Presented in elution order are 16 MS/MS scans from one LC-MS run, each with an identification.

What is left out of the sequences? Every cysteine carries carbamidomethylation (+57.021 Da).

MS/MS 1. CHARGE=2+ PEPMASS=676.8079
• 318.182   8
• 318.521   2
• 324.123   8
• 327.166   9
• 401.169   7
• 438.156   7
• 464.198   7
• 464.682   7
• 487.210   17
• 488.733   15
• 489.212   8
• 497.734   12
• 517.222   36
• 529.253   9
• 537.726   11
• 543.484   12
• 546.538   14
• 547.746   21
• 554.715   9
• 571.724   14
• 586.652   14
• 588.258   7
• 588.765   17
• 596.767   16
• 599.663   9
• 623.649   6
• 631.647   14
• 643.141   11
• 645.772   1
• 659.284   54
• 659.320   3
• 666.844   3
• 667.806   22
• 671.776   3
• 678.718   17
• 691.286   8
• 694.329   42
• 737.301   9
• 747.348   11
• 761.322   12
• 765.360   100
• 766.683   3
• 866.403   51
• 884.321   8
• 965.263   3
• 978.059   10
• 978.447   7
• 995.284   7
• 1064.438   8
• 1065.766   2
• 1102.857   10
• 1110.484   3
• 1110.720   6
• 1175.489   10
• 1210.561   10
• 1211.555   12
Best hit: AATDQTAETETSK
Probability correct: 0.90
From protein: A-kinase anchoring protein 13 (AKAP13, A0A3Q1MRE3)
Fragment annotation:
694.329: y6
765.360: y7
866.403: y8
497.734: y9++
487.210: b5
588.258: b6
659.284: b7
747.348: y7-H2O
488.733: y9-H2O++
596.767: y11-H2O++
667.806: precursor-H2O++

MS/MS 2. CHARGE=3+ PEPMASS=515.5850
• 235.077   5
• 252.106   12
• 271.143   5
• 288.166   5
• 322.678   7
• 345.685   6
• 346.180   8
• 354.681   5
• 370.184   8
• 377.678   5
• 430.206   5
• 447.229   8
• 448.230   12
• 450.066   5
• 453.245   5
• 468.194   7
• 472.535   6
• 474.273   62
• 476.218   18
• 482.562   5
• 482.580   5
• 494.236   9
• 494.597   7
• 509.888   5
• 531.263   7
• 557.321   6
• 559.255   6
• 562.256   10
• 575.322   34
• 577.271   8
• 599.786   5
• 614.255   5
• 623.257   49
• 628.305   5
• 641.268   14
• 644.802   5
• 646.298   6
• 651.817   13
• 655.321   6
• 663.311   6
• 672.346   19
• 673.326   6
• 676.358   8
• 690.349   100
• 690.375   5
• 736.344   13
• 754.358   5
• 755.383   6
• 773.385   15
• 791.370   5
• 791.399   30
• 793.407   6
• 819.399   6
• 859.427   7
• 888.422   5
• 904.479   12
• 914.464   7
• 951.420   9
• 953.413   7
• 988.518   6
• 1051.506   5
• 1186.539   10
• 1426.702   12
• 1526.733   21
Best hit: ELNHM[Oxidation]LTDTGNRK
Probability correct: 0.99
From protein: Protein S100-A16 (S100A16, Q0VCM0)
Fragment annotation:
474.273: y4
575.322: y5
288.166: y5++
690.349: y6
345.685: y6++
791.399: y7
904.479: y8
1051.506: y9
651.817: y11++
494.236: b4
641.268: b5
754.358: b6
377.678: b6++
557.321: y5-H2O
672.346: y6-H2O
673.326: y6-NH3
773.385: y7-H2O
476.218: b4-H2O
577.271: b5-CH4SO
623.257: b5-H2O
736.344: b6-H2O
953.413: b8-NH3
252.106: NH internal

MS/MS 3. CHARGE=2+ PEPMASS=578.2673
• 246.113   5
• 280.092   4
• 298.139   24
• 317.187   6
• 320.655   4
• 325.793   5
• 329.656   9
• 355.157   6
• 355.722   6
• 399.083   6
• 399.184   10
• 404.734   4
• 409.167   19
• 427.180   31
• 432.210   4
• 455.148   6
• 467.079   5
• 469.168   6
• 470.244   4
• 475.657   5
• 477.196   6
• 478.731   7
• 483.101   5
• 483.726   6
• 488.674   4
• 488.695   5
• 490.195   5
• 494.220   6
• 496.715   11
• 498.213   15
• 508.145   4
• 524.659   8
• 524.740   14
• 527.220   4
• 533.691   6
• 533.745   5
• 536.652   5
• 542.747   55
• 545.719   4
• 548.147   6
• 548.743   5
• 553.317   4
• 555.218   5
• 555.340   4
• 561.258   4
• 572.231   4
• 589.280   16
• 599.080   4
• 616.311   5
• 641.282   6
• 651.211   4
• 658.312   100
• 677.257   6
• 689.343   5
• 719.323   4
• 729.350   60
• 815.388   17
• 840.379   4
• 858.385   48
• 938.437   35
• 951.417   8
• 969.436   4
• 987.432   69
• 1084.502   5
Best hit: APEEAPEDAAR
Probability correct: 0.99
From protein: Protein lin-28 homolog A (LIN28A, A0AAA9TWQ2)
Fragment annotation:
317.187: y3
432.210: y4
561.258: y5
658.312: y6
329.656: y6++
729.350: y7
858.385: y8
987.432: y9
494.220: y9++
1084.502: y10
542.747: y10++
298.139: b3
427.180: b4
498.213: b5
641.282: y6-NH3
320.655: y6-H2O++
840.379: y8-H2O
969.436: y9-H2O
533.745: y10-H2O++
409.167: b4-H2O
399.184: a4

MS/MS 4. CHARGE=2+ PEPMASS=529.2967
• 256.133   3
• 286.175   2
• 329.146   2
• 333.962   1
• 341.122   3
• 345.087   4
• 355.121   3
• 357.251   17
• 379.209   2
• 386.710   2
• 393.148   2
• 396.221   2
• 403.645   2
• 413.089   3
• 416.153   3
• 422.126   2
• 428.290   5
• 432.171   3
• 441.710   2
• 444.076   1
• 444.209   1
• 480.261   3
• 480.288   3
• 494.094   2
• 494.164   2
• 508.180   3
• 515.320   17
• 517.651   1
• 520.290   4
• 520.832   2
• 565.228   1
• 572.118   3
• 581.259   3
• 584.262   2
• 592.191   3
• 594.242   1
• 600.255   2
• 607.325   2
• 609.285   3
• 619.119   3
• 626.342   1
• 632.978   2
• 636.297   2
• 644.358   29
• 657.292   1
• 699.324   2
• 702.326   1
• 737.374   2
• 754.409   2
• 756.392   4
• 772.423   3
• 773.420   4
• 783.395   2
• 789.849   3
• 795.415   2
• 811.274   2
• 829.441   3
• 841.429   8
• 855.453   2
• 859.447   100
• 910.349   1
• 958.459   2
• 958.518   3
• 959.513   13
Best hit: VVSQESAPIK
Probability correct: 0.99
From protein: SH3 domain containing 21 (SH3D21, F1MWB6)
Fragment annotation:
357.251: y3
428.290: y4
515.320: y5
644.358: y6
772.423: y7
386.710: y7++
859.447: y8
958.518: y9
286.175: b3
626.342: y6-H2O
754.409: y7-H2O
841.429: y8-H2O
396.221: b4-H2O
520.290: precursor-H2O++
432.171: SQES internal
444.209: VSQE internal

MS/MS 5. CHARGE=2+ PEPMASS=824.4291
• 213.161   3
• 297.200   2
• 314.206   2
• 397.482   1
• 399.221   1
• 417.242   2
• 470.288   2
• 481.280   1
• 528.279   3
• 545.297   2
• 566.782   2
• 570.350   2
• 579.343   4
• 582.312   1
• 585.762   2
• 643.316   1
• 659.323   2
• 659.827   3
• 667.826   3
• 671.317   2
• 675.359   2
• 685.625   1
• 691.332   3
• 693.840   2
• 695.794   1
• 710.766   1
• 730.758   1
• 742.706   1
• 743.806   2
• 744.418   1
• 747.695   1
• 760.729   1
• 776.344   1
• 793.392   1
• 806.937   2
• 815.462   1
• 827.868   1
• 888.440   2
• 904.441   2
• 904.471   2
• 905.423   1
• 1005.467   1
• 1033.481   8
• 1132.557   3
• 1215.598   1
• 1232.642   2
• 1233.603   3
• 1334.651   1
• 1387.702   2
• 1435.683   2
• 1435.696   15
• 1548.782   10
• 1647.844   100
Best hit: VITTTVEETEQRNK
Probability correct: 0.99
From protein: Epiplakin 1 (EPPK1, A0A3Q1LMV9)
Fragment annotation:
904.441: y7
1033.481: y8
1132.557: y9
566.782: y9++
1233.603: y10
1334.651: y11
667.826: y11++
1435.696: y12
1548.782: y13
213.161: b2
314.206: b3
744.418: b7
1387.702: b12
1215.598: y10-H2O
1647.844: precursor

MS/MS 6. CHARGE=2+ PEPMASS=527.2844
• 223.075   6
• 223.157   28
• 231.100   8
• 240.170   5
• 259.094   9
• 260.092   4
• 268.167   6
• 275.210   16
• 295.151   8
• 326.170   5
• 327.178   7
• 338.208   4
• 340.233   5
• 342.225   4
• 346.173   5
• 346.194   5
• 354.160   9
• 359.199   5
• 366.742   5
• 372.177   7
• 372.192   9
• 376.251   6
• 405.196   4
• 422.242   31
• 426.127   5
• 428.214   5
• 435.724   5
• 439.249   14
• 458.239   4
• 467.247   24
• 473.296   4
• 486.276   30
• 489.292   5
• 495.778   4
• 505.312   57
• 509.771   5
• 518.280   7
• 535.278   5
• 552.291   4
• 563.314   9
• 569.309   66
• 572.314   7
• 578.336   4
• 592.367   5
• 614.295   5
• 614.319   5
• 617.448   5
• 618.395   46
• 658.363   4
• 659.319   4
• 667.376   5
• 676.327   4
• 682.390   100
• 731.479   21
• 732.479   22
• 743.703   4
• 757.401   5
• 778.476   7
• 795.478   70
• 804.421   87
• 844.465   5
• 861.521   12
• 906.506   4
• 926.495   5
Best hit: EELLFM[Oxidation]KK
Probability correct: 0.99
From protein: KRT18 protein (KRT18, A6H7D3)
Fragment annotation:
275.210: y2
422.242: y3
569.309: y4
682.390: y5
795.478: y6
259.094: b2
372.177: b3
505.312: y4-CH4SO
552.291: y4-NH3
618.395: y5-CH4SO
731.479: y6-CH4SO
906.506: y7-H2O
354.160: b3-H2O
467.247: b4-H2O
614.319: b5-H2O
231.100: a2
518.280: precursor-H2O++

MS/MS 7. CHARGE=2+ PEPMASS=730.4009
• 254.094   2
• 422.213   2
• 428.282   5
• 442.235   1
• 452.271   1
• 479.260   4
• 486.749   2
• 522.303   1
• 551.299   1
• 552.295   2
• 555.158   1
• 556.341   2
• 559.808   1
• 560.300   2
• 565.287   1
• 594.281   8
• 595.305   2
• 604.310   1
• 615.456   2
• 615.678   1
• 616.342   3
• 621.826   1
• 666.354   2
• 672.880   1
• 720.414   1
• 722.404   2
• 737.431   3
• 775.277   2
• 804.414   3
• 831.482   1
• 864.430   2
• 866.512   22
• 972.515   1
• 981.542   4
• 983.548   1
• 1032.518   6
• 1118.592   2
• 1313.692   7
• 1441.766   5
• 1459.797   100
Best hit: DIIHDPGRGAPLAK
Probability correct: 0.99
From protein: Large ribosomal subunit protein uL2 (RPL8, Q3T0S6)
Fragment annotation:
428.282: y4
556.341: y6
866.512: y9
981.542: y10
1118.592: y11
559.808: y11++
616.342: y12++
672.880: y13++
479.260: b4
594.281: b5
1032.518: b10
565.287: b11++
621.826: b12++
1313.692: b13
551.299: y11-NH3++
1459.797: precursor

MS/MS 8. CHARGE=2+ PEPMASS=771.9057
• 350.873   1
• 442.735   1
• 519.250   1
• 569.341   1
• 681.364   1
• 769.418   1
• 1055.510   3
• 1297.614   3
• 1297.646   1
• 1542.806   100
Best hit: VRALEEANGDLEVK
Probability correct: 0.90
From protein: Keratin, type I cytoskeletal 19 (KRT19, P08728)
Fragment annotation:
569.341: b5
769.418: b7
1055.510: b10
1297.646: b12
681.364: b6-NH3
519.250: b10-H2O++
1542.806: precursor

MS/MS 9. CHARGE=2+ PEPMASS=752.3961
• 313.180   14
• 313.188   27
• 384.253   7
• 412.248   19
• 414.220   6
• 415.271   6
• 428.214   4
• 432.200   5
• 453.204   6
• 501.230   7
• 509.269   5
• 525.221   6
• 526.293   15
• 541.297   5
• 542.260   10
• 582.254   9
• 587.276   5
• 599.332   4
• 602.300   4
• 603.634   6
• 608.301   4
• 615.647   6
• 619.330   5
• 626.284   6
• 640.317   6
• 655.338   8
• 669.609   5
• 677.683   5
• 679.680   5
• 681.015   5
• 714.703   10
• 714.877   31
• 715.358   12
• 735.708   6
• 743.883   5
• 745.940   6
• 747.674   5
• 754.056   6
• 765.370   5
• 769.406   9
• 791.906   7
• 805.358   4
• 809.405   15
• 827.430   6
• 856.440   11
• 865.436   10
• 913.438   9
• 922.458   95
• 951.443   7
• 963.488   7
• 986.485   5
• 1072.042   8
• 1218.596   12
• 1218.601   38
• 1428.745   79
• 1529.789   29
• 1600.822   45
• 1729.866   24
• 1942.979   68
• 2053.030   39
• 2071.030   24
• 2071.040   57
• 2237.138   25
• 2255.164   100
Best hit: AIQDLNGRWFAGR
Probability correct: 0.90
From protein: Poly(U)-binding-splicing factor PUF60 (PUF60, Q2HJG2)
Fragment annotation:
963.488: y8
313.188: b3
428.214: b4
541.297: b5
655.338: b6
743.883: precursor-NH3++

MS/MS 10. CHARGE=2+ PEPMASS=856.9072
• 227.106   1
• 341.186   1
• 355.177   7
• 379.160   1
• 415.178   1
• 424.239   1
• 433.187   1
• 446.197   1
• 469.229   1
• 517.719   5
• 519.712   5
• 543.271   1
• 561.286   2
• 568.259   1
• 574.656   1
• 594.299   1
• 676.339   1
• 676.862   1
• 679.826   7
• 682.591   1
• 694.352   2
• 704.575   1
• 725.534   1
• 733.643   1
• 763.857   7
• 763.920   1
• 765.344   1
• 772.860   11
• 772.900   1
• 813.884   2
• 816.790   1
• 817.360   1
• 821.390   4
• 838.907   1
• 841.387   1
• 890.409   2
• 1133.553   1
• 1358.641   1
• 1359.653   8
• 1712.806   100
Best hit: APWPELENSQPTSEK
Probability correct: 0.90
From protein: Sodium-dependent phosphate transport protein 2B (SLC34A2, Q27960)
Fragment annotation:
561.286: y5
890.409: y8
1358.641: y12
679.826: y12++
772.860: y13++
821.390: y14++
355.177: b3
694.352: b6
543.271: y5-H2O
763.857: y13-H2O++
676.339: b6-H2O
1712.806: precursor
415.178: PTSE internal
469.229: PELE internal

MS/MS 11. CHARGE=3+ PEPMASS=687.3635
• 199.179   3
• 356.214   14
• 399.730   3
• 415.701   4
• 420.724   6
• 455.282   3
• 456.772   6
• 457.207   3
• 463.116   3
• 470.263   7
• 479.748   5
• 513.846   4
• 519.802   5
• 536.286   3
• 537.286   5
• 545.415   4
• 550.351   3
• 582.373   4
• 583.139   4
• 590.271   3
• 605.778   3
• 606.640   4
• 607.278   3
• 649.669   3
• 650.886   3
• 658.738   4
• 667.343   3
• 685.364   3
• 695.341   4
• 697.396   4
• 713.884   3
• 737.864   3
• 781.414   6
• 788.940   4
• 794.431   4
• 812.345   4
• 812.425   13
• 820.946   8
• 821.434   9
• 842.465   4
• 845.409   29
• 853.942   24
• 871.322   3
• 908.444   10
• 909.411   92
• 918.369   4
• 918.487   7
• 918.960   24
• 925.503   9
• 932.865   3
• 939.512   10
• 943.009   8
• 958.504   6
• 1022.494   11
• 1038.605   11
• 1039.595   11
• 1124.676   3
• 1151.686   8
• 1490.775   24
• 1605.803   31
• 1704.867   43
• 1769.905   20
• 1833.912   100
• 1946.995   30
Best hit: LLEVDNRVVLPM[Oxidation]EM[Oxidation]TIR
Probability correct: 0.99
Fragment annotation:
536.286: y4
909.411: y7
1022.494: y8
1490.775: y12
1605.803: y13
1704.867: y14
1833.912: y15
1946.995: y16
649.669: y16+++
356.214: b3
455.282: b4
939.512: b8
470.263: b8++
519.802: b9++
1151.686: b10
845.409: y7-CH4SO
958.504: y8-CH4SO
1769.905: y15-CH4SO
908.444: y15-H2O++
199.179: a2

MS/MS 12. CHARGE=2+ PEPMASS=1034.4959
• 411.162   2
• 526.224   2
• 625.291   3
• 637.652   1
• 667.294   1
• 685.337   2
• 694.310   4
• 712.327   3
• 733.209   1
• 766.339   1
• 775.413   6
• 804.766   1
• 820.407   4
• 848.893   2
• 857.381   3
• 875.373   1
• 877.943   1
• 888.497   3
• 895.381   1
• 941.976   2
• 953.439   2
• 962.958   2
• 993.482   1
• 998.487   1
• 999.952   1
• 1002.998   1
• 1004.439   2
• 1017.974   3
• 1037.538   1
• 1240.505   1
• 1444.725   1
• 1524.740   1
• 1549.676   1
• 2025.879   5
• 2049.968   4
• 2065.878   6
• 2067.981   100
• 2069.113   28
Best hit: EGQNPVSYTGM[Oxidation]LGTEDLLK
Probability correct: 0.90
From protein: Thioredoxin domain containing 16 (TXNDC16, A0A3Q1M6P4)
Fragment annotation:
775.413: y7
888.497: y8
820.407: y15++
526.224: b5
625.291: b6
712.327: b7
875.373: b8
1524.740: y14-H2O
411.162: b4-H2O
694.310: b7-H2O
857.381: b8-H2O
2067.981: precursor

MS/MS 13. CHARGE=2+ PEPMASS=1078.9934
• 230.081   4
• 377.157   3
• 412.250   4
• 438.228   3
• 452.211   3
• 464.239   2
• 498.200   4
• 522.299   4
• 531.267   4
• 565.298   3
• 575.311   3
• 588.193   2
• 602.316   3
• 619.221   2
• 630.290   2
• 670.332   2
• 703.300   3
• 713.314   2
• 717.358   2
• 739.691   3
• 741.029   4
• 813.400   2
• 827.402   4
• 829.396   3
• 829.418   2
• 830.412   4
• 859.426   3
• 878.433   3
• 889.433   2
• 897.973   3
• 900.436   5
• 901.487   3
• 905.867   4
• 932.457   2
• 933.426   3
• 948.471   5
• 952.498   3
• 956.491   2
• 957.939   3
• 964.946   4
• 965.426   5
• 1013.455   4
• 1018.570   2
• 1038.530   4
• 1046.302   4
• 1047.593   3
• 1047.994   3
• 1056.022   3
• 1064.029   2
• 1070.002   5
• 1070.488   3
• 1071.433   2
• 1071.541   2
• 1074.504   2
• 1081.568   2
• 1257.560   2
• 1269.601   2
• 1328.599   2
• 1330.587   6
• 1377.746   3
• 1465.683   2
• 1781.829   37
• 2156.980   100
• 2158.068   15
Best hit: M[Oxidation]DLPGVSIADEGETGM[Oxidation]FSLR
Probability correct: 0.90
From protein: pre-rRNA processing protein FTSJ3 (FTSJ3, F1MY97)
Fragment annotation:
522.299: y4
827.402: y7
1013.455: y9
1257.560: y11
1328.599: y12
1781.829: y17
829.418: b8
900.436: b9
1330.587: b13
565.298: b6-CH4SO
1070.002: precursor-H2O++
1070.488: precursor-NH3++
2156.980: precursor

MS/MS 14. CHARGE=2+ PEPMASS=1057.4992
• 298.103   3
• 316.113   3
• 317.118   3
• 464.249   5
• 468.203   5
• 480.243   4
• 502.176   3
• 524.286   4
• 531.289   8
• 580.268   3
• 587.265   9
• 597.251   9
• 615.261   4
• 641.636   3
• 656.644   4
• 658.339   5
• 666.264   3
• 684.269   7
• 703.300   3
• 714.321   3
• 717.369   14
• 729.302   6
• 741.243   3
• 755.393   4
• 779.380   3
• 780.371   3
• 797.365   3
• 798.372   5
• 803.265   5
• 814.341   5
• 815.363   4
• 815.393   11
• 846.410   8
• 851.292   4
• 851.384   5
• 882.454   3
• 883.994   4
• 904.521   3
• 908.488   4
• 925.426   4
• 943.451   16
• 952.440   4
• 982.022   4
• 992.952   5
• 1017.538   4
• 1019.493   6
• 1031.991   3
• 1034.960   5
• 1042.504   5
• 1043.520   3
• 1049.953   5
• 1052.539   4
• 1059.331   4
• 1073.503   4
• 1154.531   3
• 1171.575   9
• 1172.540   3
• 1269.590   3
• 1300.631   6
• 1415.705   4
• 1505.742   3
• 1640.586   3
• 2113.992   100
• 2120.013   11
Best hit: EGEEGLSLQVEPEWRNEL
Probability correct: 0.99
From protein: Putative helicase MOV-10 (MOV10, Q0V8H6)
Fragment annotation:
531.289: y4
717.369: y5
846.410: y6
1171.575: y9
316.113: b3
502.176: b5
615.261: b6
943.451: b9
1042.504: b10
298.103: b3-H2O
597.251: b6-H2O
797.365: b8-H2O
925.426: b9-H2O
1154.531: b11-NH3
587.265: a6
2113.992: precursor

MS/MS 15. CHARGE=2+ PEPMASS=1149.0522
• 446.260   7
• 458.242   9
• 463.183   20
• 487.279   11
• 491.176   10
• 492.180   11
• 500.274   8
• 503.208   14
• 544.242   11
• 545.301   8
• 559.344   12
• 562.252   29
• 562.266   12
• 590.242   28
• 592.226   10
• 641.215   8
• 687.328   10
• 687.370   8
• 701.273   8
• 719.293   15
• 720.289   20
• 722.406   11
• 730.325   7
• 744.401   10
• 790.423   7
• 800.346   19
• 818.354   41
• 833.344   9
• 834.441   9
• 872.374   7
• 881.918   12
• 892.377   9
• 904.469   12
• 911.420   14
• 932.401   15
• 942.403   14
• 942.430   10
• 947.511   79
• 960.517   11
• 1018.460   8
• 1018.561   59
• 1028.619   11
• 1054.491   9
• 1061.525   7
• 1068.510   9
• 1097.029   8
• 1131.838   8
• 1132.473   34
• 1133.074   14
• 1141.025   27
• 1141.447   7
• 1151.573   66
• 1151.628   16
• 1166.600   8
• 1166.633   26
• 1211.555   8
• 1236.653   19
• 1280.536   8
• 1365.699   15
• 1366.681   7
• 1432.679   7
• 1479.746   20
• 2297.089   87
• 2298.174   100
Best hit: DM[Oxidation]DLVEVNEAFAPQYLAVEK
Probability correct: 0.99
From protein: 3-ketoacyl-CoA thiolase, mitochondrial (ACAA2, Q3T0R7)
Fragment annotation:
446.260: y4
559.344: y5
722.406: y6
947.511: y8
1018.561: y9
1236.653: y11
1365.699: y12
1479.746: y13
960.517: y17++
491.176: b4
590.242: b5
719.293: b6
818.354: b7
932.401: b8
1132.473: b10
701.273: b6-H2O
800.346: b7-H2O
463.183: a4
562.252: a5
2297.089: precursor

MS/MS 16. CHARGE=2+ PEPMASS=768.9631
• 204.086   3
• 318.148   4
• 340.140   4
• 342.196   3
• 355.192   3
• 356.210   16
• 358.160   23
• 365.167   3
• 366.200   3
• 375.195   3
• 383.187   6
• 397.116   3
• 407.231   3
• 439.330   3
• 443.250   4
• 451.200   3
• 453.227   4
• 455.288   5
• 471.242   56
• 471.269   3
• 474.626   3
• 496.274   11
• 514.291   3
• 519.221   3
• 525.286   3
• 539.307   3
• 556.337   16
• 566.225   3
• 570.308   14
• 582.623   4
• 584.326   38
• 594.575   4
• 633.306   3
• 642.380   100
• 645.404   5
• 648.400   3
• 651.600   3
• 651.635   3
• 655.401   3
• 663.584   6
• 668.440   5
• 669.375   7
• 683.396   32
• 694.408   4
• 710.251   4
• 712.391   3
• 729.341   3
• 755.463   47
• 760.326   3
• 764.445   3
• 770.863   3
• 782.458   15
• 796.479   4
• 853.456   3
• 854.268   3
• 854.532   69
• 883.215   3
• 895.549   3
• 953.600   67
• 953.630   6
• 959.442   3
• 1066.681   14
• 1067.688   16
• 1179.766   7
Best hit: DIELLVVLPGDIIK
Probability correct: 0.90
From protein: Cordon-bleu WH2 repeat protein like 1 (COBLL1, A0A3Q1NNE9)
Fragment annotation:
642.380: y6
755.463: y7
854.532: y8
953.600: y9
1066.681: y10
1179.766: y11
358.160: b3
471.242: b4
584.326: b5
683.396: b6
782.458: b7
895.549: b8
453.227: b4-H2O
764.445: b7-H2O
443.250: a4
655.401: a6
455.288: ELLV internal
496.274: PGDII internal
1067.688: y10 M+1

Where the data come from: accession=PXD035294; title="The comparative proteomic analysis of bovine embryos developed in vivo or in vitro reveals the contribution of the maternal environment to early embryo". Sample organism: Bos taurus. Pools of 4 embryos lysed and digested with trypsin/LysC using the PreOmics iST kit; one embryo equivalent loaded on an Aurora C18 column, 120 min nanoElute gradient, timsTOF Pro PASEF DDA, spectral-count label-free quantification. Sample details: material: pool of 4 embryos; time: blastocyst. Protein digestion was performed with trypsin. Instrument for these spectra: timsTOF.